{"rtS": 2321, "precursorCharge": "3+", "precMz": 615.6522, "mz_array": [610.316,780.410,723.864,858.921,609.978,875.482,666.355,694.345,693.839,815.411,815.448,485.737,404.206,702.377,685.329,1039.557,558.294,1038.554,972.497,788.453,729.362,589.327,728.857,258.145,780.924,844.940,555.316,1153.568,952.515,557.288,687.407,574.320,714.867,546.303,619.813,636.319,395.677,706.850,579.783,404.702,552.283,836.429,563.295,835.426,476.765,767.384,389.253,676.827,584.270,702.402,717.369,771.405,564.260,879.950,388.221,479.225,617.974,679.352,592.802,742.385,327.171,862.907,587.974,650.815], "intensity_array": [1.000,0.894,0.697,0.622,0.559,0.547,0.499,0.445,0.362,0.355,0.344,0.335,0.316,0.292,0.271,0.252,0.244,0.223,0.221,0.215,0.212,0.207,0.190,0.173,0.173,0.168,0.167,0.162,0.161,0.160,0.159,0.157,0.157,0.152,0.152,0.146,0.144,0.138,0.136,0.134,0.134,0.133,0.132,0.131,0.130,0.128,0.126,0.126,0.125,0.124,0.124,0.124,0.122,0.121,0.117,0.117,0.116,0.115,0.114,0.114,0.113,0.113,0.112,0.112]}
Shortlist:
1. KSELPHDYSTLNALEK	99%
Elemental formula: C81H129N21O28
Theoretical neutral mass: 1843.9316 Da
Explained intensity: 45%
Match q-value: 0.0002
Residues whose order the peaks leave open: E3-L4, N12-A13, L14-K16
Peaks accounted for: 574.320 y5, 687.407 y6 +L, 788.453 y7 +T, 875.482 y8 +S, 1038.554 y9 +Y, 1153.568 y10 +D, 694.345 y12(2+) +PH, 815.411 y14(2+) +EL, 858.921 y15(2+) +S, 555.316 b5, 404.206 b7(2+) +HD, 485.737 b8(2+) +Y, 579.783 b10(2+) +ST, 636.319 b11(2+) +L, 728.857 b13(2+) +NA, 258.145 y2-18, 557.288 y5-17, 742.385 y13-17(2+), 327.171 b3-18, 609.978 p-17(3+), 610.316 p-17(3+) M+1, 729.362 b13(2+) M+1, 1039.557 y9 M+1

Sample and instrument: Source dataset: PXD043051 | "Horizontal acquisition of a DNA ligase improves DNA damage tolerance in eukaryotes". The sample originates from Adineta vaga. Conditions of this sample: material: whole animal soluble protein extract. Proteins were subjected to digestion with trypsin. Instrument for these spectra: timsTOF Pro.